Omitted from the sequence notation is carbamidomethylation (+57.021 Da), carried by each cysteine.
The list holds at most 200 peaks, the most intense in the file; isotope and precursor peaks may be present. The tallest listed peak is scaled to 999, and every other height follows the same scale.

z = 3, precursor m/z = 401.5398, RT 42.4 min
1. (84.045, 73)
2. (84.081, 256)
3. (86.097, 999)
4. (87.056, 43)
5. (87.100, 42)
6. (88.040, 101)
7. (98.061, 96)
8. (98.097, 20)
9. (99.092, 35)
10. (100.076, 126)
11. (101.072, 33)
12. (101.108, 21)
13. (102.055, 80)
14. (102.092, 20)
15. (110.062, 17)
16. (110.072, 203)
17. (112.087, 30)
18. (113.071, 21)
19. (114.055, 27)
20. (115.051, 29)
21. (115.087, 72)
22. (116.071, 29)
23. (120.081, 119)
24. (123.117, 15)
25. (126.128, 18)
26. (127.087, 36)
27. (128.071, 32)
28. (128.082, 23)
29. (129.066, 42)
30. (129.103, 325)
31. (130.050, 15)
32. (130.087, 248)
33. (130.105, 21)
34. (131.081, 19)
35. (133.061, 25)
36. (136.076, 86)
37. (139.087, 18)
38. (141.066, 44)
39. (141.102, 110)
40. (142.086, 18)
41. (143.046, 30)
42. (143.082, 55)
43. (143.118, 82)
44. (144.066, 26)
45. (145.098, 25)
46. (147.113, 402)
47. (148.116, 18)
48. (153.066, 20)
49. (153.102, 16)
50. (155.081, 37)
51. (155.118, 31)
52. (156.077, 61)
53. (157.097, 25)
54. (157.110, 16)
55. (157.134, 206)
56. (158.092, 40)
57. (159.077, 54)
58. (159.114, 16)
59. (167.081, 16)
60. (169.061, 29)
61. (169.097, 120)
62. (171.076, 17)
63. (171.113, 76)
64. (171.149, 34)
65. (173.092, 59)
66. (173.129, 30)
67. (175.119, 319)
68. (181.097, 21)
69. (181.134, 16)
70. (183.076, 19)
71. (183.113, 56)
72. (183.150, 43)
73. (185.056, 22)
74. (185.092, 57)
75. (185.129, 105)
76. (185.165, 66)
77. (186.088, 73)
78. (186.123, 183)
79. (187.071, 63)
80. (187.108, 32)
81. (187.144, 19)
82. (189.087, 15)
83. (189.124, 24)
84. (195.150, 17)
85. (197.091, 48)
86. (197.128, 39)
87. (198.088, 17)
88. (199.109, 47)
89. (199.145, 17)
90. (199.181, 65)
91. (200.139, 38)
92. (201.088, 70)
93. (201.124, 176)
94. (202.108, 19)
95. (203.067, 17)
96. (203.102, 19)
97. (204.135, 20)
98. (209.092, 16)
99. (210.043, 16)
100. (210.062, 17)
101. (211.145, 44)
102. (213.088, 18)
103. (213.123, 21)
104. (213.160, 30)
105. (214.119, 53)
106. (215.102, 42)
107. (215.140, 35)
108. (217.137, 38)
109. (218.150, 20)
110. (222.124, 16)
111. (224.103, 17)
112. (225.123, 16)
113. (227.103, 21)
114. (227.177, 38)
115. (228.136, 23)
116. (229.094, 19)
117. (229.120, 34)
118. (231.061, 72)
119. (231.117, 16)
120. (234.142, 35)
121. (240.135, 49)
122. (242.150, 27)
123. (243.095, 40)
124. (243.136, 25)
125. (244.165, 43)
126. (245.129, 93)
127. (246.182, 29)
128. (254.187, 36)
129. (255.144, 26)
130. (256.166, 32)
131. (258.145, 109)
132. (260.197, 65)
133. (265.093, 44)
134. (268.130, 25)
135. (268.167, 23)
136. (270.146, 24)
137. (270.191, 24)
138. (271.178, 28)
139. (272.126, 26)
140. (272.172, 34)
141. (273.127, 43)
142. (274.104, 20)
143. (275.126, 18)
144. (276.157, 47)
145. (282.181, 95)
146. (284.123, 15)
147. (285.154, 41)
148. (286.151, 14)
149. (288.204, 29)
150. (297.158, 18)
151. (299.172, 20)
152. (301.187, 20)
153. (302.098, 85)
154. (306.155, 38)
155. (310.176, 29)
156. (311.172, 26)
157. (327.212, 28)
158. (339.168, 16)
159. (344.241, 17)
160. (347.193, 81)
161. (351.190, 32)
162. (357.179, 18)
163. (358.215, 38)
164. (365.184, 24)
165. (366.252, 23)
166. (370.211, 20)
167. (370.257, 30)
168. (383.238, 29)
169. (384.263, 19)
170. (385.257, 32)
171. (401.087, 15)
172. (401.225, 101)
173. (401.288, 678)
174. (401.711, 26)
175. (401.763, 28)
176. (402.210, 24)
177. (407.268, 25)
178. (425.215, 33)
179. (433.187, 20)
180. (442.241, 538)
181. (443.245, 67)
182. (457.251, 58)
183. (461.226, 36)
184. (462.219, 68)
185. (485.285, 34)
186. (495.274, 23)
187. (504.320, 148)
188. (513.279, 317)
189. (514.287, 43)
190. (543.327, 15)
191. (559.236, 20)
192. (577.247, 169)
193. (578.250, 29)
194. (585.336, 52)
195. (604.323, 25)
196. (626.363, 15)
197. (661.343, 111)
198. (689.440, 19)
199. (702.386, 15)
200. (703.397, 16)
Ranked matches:
* RLGDALDDAEK | 0.99
Modifications: none
Molecular formula: C49H83N15O20
Mass error: +3.1 ppm
Bond coverage: 9 of 10
Protein's organism: Caenorhabditis elegans
Observed mass: 1201.598 Da
Order not fixed by the main ion series: R1-L2
Ions assigned:
ion	m/z
y1 +K	147.113
y2 +E	276.157
y3 +A	347.193
y4 +D	462.219
y5 +D	577.247
b2 +RL	270.191
b3 +G	327.212
b4 +D	442.241
b5 +A	513.279
b6 +L	626.363
y1-H2O	129.103
y1-NH3	130.087
y2-H2O	258.145
y5-H2O	559.236
b2-NH3 2+	127.087
b4-NH3	425.215
a5	485.285
internal DDA	302.098
internal LGDA	357.179
Imm-E-H2O	84.045
Imm-K-NH3	84.081
Imm-L/I	86.097
Imm-D	88.040
Imm-K	101.108
Imm-E	102.055
Imm-R-NH3	112.087
Imm-L/I isotope	87.100
y1-H2O isotope	130.105
y1 isotope	148.116
b4 isotope	443.245
b5 isotope	514.287
y5 isotope	578.250

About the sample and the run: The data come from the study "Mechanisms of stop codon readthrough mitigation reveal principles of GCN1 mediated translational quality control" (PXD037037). Organisms in this study: Caenorhabditis elegans and Homo sapiens. Proteins were cut into peptides with trypsin. Acquisition: HCD on Q Exactive HF.